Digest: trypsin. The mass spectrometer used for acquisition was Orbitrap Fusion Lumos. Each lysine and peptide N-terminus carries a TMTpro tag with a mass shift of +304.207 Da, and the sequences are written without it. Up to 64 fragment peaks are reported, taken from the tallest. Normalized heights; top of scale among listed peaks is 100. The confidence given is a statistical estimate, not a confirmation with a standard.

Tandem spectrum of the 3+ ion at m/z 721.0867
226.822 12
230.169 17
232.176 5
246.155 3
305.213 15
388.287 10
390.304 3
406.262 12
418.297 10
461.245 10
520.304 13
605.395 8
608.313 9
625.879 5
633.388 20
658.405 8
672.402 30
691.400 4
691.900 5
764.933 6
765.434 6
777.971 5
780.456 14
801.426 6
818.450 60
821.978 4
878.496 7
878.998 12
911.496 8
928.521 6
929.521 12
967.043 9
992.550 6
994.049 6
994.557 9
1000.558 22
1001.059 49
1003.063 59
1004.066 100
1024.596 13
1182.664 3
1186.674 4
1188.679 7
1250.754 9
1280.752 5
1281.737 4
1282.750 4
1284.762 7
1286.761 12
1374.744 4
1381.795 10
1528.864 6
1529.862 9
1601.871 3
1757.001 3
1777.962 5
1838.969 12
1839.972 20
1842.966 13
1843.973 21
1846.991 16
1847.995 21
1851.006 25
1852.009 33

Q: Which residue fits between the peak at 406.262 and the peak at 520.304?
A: Gap: 114.042 | Match: asparagine (N) | Residue mass: 114.043

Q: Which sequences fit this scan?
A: TNLFMKPIFSQAR (near certain, 99%)

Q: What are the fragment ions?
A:
  246.155 y2+
  461.245 y4+
  608.313 y5+
  818.450 y7+
  1250.754 y8+
  625.879 y8++
  1381.795 y9+
  691.400 y9++
  1528.864 y10+
  764.933 y10++
  878.496 y12++
  406.262 b1+
  520.304 b2+
  633.388 b3+
  780.456 b4+
  911.496 b5+
  672.402 b6++
  801.426 y7-NH3+
  605.395 a3+
  305.213 whole tag
  691.900 y9++ 13C
  765.434 y10++ 13C
  878.998 y12++ 13C
  1529.862 y10+ 13C